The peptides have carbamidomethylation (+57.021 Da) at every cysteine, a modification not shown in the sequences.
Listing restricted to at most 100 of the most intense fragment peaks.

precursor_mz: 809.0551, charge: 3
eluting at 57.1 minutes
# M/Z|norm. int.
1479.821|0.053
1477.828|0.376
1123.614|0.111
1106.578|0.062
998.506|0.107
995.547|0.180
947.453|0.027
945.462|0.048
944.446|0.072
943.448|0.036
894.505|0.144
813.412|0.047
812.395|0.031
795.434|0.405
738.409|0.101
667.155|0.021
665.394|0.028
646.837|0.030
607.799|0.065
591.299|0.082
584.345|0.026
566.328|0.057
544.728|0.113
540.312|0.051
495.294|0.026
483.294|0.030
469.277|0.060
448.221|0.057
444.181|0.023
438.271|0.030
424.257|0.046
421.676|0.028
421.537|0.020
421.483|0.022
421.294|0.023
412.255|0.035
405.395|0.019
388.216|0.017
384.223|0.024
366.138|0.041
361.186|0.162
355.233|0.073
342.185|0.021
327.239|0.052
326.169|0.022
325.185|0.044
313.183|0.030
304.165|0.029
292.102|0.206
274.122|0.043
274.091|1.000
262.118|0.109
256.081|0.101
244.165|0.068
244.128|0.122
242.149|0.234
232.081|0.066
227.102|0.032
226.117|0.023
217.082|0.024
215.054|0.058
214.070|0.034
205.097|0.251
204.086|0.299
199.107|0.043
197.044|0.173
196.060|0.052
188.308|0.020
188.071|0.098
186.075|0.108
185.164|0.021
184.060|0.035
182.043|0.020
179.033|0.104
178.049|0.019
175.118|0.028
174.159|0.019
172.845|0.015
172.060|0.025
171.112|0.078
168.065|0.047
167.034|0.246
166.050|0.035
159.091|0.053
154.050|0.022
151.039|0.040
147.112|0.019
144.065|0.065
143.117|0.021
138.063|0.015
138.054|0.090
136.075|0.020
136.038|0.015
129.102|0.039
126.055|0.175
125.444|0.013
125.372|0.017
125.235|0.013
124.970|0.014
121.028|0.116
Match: VAALQTVGPTAGPAPK with O-linked sugar of composition HexNAc1Hex1NeuAc2 (+947.323 Da); the site is not settled
Reliability: good, 90%
Other possibilities: n/a
Assigned peaks: y1 147.11; y2 244.17; y4 412.26; y5 469.28; y6 540.31; y8 738.41; y9 795.43; y10 894.51; y11 995.55; y12 1123.61; b2 171.11; b3 242.15; b4 355.23; b5 483.29; b6 584.35; y1-H2O 129.10; y12-NH3 1106.58; b6-H2O 566.33; b7-H2O 665.39; a2 143.12; a4 327.24; HexNAc fragment 138.05; HexNAc fragment 144.07; HexNAc-2H2O 168.07; HexNAc-H2O 186.08; HexNAc 204.09; NeuAc-H2O 274.09; NeuAc 292.10; HexHexNAc 366.14; Y0 1477.83; internal PT 199.11; internal AGP 226.12; internal AALQ 384.22

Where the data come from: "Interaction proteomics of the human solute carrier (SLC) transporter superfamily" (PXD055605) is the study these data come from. Species sampled: Homo sapiens. Doxycycline-induced (1 µg/mL, 24 h) tagged SLC in HEK 293 cells; NP-40 lysis, StrepTactin pulldown, SDS elution, SP3 trypsin/Lys-C digestion, C18 stage-tip; label-free nano-LC-MS/MS on Q Exactive with 50 cm C18 column. Recorded for this sample: strain: HEK 293 Jump In T-REx; material: cells; genotype: overexpression of strep-HA-tagged SLC15A3; treatment: doxycycline induction; dose: 1 µg/mL doxycycline; time: 24 h induction; medium: high-glucose DMEM with 10% FBS; extract: StrepTactin affinity purification. The proteins were cleaved with trypsin. Mass spectrometer: Q Exactive. Fragmentation method: HCD.